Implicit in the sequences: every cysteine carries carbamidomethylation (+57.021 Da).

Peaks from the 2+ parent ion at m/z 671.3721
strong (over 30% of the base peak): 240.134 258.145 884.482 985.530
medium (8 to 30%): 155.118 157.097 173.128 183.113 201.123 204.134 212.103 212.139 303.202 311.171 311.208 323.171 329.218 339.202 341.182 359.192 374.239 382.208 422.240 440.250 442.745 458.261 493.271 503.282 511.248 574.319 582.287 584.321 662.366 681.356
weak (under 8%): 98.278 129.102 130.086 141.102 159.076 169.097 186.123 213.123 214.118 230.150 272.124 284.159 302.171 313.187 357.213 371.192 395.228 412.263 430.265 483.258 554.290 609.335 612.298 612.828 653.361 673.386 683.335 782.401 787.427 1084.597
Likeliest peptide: no reliable match
Measured neutral mass: 1340.730 Da

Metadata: Proteins were proteolysed with trypsin. Fragment ions were generated by HCD.